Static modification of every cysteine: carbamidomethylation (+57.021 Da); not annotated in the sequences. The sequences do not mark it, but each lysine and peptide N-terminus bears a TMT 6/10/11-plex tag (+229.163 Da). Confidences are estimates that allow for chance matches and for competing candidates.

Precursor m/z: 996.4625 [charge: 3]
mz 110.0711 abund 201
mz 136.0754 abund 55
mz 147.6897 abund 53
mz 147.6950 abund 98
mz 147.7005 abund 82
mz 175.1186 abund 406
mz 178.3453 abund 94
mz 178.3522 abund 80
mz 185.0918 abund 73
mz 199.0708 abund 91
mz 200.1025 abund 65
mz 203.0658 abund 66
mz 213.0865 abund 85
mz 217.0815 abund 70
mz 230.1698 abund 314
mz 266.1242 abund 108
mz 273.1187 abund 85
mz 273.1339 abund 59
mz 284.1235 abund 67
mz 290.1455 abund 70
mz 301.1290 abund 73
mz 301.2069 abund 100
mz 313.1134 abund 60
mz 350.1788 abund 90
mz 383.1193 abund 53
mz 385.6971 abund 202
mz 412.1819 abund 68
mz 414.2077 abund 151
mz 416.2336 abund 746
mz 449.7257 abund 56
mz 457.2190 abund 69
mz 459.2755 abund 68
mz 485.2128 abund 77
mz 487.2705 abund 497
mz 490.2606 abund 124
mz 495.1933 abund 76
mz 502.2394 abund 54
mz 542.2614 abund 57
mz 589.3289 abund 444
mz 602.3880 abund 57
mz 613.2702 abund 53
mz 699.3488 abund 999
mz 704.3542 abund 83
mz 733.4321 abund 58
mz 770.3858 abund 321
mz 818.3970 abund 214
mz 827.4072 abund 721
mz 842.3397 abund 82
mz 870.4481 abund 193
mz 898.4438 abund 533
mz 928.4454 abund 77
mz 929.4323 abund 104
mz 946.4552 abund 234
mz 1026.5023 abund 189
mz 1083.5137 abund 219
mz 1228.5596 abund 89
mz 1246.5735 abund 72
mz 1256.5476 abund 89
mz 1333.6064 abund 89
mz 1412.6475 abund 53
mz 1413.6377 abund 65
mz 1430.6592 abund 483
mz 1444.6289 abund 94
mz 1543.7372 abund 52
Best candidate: ADAPDAGAQSDSELPSYHQNDVSLDR - high
PTMs: only the fixed ones; Theoretical neutral mass: 2986.3743 Da; Bond coverage: 21 of 25; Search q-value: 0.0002; Neutral mass: 2986.366 Da
Peak assignments: 699.3488 is b5, 416.2336 is b2, 827.4072 is b7, 898.4438 is b8, 487.2705 is b3, 1430.6592 is y12, 589.3289 is y5, 175.1186 is y1, 770.3858 is b6, 230.1698 is tag ion, 946.4552 is y8, 1083.5137 is y9, 818.3970 is y7, 110.0711 is imm. H, 870.4481 is a8, 1026.5023 is b9, 490.2606 is y4, 266.1242 is HQ internal, 929.4323 is y8-NH3, 301.2069 is b1, 1444.6289 is b13, 199.0708 is SE-H2O internal, 1228.5596 is b11, 1333.6064 is y11, 273.1187 is y2-NH3, 213.0865 is PD internal, 704.3542 is y6, 485.2128 is PSYH internal, 928.4454 is y8-H2O, 495.1933 is HQND internal, 185.0918 is PS internal, 301.1290 is YH internal, 1246.5735 is y10, 217.0815 is SE internal, 290.1455 is y2, 459.2755 is a3, 412.1819 is PDAGA internal, 284.1235 is DAP internal, 203.0658 is SD internal, 200.1025 is AQ internal, 1413.6377 is y12-NH3, 273.1339 is YH-CO internal, 542.2614 is y9^2, 136.0754 is imm. Y, 1412.6475 is y12-H2O, 613.2702 is PSYHQ internal, 1543.7372 is y13

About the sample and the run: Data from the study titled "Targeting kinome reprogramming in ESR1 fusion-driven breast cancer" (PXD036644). The study covers Homo sapiens and Mus musculus. The sample: material: patient-derived xenograft tumor; clinical group: ER-positive breast cancer; fraction: 04. Protein digestion was performed with trypsin. Spectra were recorded on LTQ Orbitrap using HCD fragmentation.